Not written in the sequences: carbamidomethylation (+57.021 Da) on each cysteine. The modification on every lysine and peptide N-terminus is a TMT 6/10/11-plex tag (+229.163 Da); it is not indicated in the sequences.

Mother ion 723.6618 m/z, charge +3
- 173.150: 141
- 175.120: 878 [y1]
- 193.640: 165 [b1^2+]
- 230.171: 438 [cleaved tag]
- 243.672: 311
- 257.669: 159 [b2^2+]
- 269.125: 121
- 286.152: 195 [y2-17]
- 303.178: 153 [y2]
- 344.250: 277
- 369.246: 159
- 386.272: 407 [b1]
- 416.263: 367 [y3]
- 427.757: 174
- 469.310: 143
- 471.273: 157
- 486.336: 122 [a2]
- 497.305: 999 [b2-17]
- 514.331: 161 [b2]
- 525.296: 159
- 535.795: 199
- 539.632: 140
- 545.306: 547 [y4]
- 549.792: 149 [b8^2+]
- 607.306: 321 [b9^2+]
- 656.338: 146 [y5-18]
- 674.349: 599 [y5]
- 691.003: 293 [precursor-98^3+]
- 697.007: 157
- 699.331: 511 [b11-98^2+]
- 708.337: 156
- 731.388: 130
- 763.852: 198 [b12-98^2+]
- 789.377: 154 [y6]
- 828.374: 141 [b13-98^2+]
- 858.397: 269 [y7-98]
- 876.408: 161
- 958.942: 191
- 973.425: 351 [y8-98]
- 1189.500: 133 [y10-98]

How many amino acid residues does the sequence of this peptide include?
Residue count: 16.

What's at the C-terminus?
The residue is arginine (R).

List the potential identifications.
#1 RQPPSSSEDS(+79.97)DEELQR [99%]

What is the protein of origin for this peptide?
Protein CUSTOS (Custos, Q3UY34), residues 146 to 161.